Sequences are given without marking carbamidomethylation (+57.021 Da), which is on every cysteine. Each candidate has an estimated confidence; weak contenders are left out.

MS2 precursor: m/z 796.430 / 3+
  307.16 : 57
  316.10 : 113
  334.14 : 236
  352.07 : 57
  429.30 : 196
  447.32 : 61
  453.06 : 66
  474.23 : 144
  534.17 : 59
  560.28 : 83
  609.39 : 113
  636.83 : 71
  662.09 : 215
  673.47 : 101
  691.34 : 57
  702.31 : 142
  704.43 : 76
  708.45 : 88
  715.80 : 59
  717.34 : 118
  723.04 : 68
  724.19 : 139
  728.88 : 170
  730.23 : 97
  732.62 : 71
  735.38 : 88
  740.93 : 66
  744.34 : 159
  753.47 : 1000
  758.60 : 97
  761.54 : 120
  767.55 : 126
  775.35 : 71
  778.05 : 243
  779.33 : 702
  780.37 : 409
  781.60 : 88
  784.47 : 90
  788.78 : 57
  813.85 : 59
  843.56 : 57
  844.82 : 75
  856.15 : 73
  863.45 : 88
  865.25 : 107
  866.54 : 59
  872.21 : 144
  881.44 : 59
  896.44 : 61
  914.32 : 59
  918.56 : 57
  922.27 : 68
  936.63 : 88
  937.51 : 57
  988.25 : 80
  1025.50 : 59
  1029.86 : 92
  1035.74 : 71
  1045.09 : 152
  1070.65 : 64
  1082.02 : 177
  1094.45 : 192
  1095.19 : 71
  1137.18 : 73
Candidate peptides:
1) TVPFSLVNANFFNAYLEVLTK | 0.75
Annotated peaks:
m/z 702.31: y6
m/z 717.34: b13-H2O++
m/z 730.23: y12++
m/z 744.34: b7
m/z 843.56: b15++
m/z 865.25: y7
m/z 872.21: y15++
m/z 936.63: y8
m/z 937.51: y8 M+1
m/z 1025.50: b10-H2O
m/z 1070.65: b19++
m/z 1094.45: y19++

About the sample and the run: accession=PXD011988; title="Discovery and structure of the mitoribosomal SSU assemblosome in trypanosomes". Sample organism: Trypanosoma brucei brucei TREU927. Sample details: strain: TREU927; material: affinity-purified mitoribosomal small subunit assembly intermediate. The sample was digested using trypsin. Recorded on LTQ Orbitrap Elite. Fragment m/z values are accurate only to about 0.5.